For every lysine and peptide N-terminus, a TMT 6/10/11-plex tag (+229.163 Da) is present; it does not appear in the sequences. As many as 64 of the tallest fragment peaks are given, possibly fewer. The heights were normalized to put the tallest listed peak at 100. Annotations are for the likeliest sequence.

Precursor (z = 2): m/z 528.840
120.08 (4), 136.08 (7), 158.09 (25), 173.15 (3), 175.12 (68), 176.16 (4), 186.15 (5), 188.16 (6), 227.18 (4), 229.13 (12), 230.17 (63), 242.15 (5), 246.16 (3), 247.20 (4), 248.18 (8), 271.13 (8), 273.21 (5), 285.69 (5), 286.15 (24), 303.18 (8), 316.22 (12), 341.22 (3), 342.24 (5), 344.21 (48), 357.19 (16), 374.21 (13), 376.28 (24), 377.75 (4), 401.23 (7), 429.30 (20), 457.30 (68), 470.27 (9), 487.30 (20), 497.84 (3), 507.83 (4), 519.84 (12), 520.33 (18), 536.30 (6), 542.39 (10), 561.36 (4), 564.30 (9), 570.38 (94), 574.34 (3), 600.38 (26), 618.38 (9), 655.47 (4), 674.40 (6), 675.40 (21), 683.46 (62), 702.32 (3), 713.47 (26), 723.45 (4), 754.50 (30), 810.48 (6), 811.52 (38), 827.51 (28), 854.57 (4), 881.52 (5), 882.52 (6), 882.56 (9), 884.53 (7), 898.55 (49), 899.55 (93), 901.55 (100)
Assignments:
- y1, 175.12
- y2, 246.16
- y3, 303.18
- y4, 374.21
- y5, 487.30
- y6, 600.38
- y7, 713.47
- b1, 344.21
- b2, 457.30
- b3, 570.38
- b4, 683.46
- b5, 754.50
- b6, 811.52
- b7, 882.56
- y1-17, 158.09
- y2-17, 229.13
- y3-17, 286.15
- y4-17, 357.19
- y5-17, 470.27
- a1, 316.22
- a2, 429.30
- a3, 542.39
- a4, 655.47
- a7, 854.57
- precursor-18^2, 519.84
- precursor-17^2, 520.33
- int LI, 227.18
- int LAG, 242.15
- intact tag, 230.17
Possible identities:
1) NLILAGAR 99%
Calculated monoisotopic mass: 1055.6654 Da
Matched intensity: 62%
Backbone bonds with an ion: 7 of 7
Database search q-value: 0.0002
Measured neutral mass: 1055.665 Da

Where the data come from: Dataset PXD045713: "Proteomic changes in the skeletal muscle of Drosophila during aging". Sample organism: Drosophila melanogaster. Recorded for this sample: run type: fraction series; strain: w1118; material: thorax (skeletal muscle), male; mixed conditions: age 1 week and 8 weeks; fraction: 9. Protein digestion was performed with trypsin. Data were collected with HCD fragmentation on Orbitrap Fusion.